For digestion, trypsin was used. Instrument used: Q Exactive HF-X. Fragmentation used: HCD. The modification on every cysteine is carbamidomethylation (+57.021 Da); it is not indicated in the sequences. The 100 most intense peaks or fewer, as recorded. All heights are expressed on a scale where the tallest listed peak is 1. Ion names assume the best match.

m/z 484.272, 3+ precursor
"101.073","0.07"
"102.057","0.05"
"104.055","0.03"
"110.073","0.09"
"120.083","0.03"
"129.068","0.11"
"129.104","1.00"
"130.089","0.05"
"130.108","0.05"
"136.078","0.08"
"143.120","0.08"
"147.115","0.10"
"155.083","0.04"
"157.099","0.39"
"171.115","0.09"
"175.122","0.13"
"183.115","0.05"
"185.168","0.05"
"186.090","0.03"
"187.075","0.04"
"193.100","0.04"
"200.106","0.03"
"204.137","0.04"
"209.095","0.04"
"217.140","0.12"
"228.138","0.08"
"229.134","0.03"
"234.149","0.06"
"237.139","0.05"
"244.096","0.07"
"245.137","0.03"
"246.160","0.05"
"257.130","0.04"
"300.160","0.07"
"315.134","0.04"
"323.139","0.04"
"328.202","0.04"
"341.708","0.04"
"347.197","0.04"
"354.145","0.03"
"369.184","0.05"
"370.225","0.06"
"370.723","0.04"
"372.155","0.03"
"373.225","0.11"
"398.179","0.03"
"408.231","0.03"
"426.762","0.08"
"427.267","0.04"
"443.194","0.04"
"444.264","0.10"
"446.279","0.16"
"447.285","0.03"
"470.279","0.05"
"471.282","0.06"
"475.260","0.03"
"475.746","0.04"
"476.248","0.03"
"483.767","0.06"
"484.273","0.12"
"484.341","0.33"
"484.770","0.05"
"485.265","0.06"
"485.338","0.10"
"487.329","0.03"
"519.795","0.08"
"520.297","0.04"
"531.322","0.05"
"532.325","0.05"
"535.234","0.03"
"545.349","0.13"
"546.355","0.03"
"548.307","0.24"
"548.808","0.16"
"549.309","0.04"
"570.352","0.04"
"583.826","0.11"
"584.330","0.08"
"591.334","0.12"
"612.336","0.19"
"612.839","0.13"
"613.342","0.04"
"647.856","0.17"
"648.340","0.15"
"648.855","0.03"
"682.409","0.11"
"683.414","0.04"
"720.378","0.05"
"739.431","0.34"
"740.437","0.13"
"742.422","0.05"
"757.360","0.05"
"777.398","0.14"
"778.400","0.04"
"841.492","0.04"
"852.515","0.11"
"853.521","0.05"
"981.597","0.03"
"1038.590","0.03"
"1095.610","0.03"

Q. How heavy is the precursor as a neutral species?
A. The calculation (m/z − 1.00728) × 3 returns 1449.794 Da.

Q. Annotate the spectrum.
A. 175.122 (y1 +R) | 246.160 (y2 +A) | 446.279 (y4 +TV) | 545.349 (y5 +V) | 682.409 (y6 +H) | 341.708 (y6(2+)) | 739.431 (y7 +G) | 852.515 (y8 +I) | 426.762 (y8(2+)) | 1038.590 (y10 +GE) | 519.795 (y10(2+)) | 1095.610 (y11 +G) | 548.307 (y11(2+)) | 583.826 (y12(2+) +A) | 612.336 (y13(2+) +G) | 647.856 (y14(2+) +A) | 157.099 (b2 +GV) | 228.138 (b3 +A) | 229.134 (y2-NH3) | 328.202 (y3-NH3) | 129.104 (a2) | 484.273 (precursor(3+)) | 101.073 (int AG-CO) | 129.068 (int AG) | 143.120 (int VA-CO) | 171.115 (int VA) | 186.090 (int GAG) | 187.075 (int GE) | 200.106 (int AGA) | 237.139 (int HV) | 244.096 (int GGE) | 257.130 (int AGAG) | 300.160 (int GEI) | 315.134 (int AGGE) | 102.057 (imm. E) | 110.073 (imm. H) | 130.108 (a2 M+1) | 427.267 (y8(2+) M+1) | 447.285 (y4 M+1) | 520.297 (y10(2+) M+1) | 546.355 (y5 M+1) | 548.808 (y11(2+) M+1) | 549.309 (y11(2+) M+2) | 584.330 (y12(2+) M+1) | 612.839 (y13(2+) M+1) | 613.342 (y13(2+) M+2) | 683.414 (y6 M+1) | 740.437 (y7 M+1) | 853.521 (y8 M+1)

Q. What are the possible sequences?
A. GVAGAGGEIGHVTVAR
Reliability: 99%
Also possible: none

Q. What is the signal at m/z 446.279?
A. The identity of the m/z 446.279 peak is y4: the last 4 residues (TVAR), charge 1+.

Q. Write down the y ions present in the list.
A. y1, y2, y4, y5, y6, y7, y8, y10, y11, y12, y13 and y14.

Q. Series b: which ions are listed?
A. b2 and b3.